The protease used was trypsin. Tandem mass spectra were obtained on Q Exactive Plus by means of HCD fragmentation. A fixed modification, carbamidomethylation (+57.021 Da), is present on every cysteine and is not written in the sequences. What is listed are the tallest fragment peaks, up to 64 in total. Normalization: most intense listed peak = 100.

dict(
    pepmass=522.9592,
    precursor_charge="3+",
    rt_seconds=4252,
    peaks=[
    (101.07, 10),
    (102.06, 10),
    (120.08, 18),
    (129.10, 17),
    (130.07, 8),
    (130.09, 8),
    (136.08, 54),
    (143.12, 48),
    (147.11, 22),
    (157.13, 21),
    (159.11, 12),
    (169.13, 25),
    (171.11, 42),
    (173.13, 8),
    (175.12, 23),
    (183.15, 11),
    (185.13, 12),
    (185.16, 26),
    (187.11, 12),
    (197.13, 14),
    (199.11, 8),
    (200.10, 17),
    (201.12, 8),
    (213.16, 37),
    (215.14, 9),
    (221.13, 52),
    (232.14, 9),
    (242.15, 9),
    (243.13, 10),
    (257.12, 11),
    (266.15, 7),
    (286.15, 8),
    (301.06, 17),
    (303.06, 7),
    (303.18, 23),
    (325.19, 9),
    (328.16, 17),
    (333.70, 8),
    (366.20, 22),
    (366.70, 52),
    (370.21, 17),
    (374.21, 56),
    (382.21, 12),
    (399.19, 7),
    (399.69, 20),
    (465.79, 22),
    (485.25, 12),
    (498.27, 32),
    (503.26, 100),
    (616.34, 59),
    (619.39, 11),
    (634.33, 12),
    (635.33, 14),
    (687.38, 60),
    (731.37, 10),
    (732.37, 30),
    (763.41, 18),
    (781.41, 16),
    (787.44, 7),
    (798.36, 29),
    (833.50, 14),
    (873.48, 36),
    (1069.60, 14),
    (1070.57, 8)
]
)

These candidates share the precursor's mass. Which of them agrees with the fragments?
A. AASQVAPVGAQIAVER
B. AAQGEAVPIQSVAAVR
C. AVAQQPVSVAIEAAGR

C (AVAQQPVSVAIEAAGR). b and y ions matched to peaks: 2 for A, 2 for B and 14 for C.

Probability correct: 99%
Ions assigned:
* 175.12 = y1
* 232.14 = y2
* 303.18 = y3
* 374.21 = y4
* 503.26 = y5
* 616.34 = y6
* 687.38 = y7
* 873.48 = y9
* 1069.60 = y11
* 171.11 = b2
* 242.15 = b3
* 370.21 = b4
* 498.27 = b5
* 781.41 = b8
* 286.15 = y3-NH3
* 485.25 = y5-H2O
* 763.41 = b8-H2O
* 143.12 = a2
* 157.13 = int(AI-CO)
* 159.11 = int(VS-CO)
* 169.13 = int(PV-CO)
* 185.13 = int(AI)
* 187.11 = int(VS)
* 197.13 = int(PV)
* 200.10 = int(AQ)
* 215.14 = int(IE-CO)
* 243.13 = int(IE)
* 257.12 = int(QQ)
* 325.19 = int(QPV)
* 328.16 = int(AQQ)
* 101.07 = imm Q
* 102.06 = imm E